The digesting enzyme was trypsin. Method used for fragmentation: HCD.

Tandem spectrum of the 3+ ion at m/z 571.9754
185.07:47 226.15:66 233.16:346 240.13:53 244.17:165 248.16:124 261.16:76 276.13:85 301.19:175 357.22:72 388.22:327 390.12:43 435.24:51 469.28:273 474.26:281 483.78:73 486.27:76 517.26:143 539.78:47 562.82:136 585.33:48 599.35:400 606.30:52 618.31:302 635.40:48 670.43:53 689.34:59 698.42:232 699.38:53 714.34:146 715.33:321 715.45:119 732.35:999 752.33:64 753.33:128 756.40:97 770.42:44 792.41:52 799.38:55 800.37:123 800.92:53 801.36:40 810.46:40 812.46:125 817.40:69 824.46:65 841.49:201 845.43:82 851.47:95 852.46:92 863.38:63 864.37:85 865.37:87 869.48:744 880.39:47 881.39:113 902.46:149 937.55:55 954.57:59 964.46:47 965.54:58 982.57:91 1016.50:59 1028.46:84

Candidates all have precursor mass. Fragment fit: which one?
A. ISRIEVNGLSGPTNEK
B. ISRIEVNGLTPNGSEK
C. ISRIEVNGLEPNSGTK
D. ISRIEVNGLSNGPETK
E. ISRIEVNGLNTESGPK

ISRIEVNGLNTESGPK, candidate E. Matches (b and y ions) = 12 for A, 12 for B, 13 for C, 14 for D and 17 for E.

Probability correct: 99%
Explained peaks:
mz,ion
226.15,y2-18
244.17,y2
301.19,y3
357.22,b3
388.22,y4
435.24,b8(2+)
486.27,SRIE internal
517.26,y5
599.35,b5
618.31,y6
670.43,a6
698.42,b6
714.34,y7-18
715.33,y7-17
732.35,y7
792.41,y15-17(2+)
800.92,y15(2+)
812.46,b7
841.49,a8
845.43,y8
851.47,b8-18
852.46,b8-17
869.48,b8
902.46,y9
954.57,a9
965.54,b9-17
982.57,b9
1016.50,y10